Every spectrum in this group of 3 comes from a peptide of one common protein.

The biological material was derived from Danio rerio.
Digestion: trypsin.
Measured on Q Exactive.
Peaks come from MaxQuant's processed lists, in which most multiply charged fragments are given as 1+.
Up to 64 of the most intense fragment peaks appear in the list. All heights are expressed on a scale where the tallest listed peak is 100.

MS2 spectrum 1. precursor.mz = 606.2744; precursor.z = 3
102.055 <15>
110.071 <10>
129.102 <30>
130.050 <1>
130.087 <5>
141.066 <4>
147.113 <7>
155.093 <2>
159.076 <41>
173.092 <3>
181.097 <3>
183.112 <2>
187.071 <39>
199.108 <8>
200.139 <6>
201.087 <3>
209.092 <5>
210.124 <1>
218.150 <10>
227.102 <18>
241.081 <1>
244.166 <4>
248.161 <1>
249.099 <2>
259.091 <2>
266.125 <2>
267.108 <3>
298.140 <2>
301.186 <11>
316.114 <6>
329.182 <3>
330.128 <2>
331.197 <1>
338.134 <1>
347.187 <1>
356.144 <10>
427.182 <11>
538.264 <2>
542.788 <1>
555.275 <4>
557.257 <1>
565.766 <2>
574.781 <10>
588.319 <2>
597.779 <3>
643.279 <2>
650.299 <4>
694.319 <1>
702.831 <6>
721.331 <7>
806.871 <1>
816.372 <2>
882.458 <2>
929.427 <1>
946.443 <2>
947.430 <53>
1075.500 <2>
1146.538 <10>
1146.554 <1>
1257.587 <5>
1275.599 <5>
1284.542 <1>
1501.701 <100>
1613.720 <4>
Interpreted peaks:
147.113 y1 +K
218.150 y2 +A
650.299 y6
721.331 y7 +A
947.430 y9 +PE
538.264 y10^2+ +K
1146.554 y11 +A
1275.599 y12 +E
702.831 y13^2+ +E
1501.701 y14 +P
187.071 b2 +DA
316.114 b3 +E
129.102 y1-18
130.087 y1-17
200.139 y2-18
329.182 y3-18
929.427 y9-18
1257.587 y12-18
694.319 y13-17^2+
1613.720 y15-17
806.871 y15-18^2+
427.182 b8-17^2+
159.076 a2
173.092 int. AE-28
199.108 int. EP-28
201.087 int. AE
209.092 int. EP-18
227.102 int. EP
241.081 int. EE-18
259.091 int. EE
298.140 int. AEP
330.128 int. EEA
338.134 int. EPE-18
356.144 int. EPE
555.275 int. PEEAK
102.055 Imm-E
Ranked matches:
1. DAEPEEAKPEASSEEAK	99%

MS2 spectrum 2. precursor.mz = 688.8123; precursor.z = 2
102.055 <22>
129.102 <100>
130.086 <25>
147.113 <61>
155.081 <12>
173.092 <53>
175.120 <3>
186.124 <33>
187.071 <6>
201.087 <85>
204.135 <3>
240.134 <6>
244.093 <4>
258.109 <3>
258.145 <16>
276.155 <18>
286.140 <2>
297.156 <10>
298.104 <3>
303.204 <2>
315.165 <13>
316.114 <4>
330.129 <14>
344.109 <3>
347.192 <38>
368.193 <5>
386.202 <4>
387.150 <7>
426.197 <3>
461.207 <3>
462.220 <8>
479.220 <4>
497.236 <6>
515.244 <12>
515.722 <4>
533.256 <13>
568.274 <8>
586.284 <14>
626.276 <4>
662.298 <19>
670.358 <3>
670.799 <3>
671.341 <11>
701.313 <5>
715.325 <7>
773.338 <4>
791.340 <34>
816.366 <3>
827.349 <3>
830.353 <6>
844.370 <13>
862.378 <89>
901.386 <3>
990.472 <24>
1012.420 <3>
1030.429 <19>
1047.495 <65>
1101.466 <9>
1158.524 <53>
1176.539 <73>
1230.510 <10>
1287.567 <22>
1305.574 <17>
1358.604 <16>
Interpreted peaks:
147.113 y1 +K
276.155 y2 +E
347.192 y3 +A
462.220 y4 +D
533.256 y5 +A
662.298 y6 +E
791.340 y7 +E
862.378 y8 +A
990.472 y9 +K
1047.495 y10 +G
1176.539 y11 +E
1305.574 y12 +E
201.087 b2 +AE
330.129 b3 +E
387.150 b4 +G
515.244 b5 +K
586.284 b6 +A
715.325 b7 +E
844.370 b8 +E
1030.429 b10 +AD
515.722 b10^2+
1101.466 b11 +A
1230.510 b12 +E
129.102 y1-18
130.086 y1-17
258.145 y2-18
1158.524 y11-18
1287.567 y12-18
497.236 b5-18
568.274 b6-18
1012.420 b10-18
173.092 a2
816.366 a8
186.124 int. GK
187.071 int. EG
258.109 int. ADA
297.156 int. EGK-18
298.104 int. EEG-18
315.165 int. EGK
316.114 int. EEG
386.202 int. EGKA
102.055 Imm-E
Ranked matches:
1. AEEGKAEEADAEK	99%

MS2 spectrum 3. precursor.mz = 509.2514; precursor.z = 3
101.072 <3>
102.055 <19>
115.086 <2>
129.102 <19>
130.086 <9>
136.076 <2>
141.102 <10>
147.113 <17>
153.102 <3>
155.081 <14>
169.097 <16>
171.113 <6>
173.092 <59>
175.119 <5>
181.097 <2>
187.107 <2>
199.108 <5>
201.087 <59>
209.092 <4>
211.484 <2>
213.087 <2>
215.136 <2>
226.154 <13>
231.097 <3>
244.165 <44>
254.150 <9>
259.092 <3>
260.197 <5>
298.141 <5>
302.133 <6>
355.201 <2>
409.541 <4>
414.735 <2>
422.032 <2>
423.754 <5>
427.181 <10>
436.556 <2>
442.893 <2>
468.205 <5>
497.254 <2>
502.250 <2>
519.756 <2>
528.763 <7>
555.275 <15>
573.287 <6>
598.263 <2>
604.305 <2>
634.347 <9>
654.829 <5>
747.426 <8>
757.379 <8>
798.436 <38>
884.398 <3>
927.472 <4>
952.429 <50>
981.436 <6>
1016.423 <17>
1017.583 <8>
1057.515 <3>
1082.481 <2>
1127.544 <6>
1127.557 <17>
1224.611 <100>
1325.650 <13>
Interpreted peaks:
147.113 y1 +K
244.165 y2 +P
187.107 y3^2+ +E
502.250 y4 +E
573.287 y5 +A
798.436 y7 +PK
927.472 y8 +E
528.763 y9^2+ +E
1127.557 y10 +A
1224.611 y11 +P
1325.650 y12 +T
201.087 b2 +AE
302.133 b3 +T
129.102 y1-18
130.086 y1-17
226.154 y2-18
355.201 y3-18
555.275 y5-18
519.756 y9-18^2+
173.092 a2
141.102 int. PA-28
169.097 int. PA
171.113 int. TP-28
181.097 int. TP-18
199.108 int. TP
213.087 int. ET-18
231.097 int. ET
259.092 int. EE
298.141 int. PAE
427.181 int. PAEE
102.055 Imm-E
Ranked matches:
1. AETPAEEPKAEEPK	99%

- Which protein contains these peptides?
  Myristoylated alanine-rich C-kinase substrate (marcksb, F6NXD5).

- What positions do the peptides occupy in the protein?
  AEEGKAEEADAEK (65-77), DAEPEEAKPEASSEEAK (154-170), AETPAEEPKAEEPK (171-184).

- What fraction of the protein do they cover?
  19%, that is 44 of 227 residues.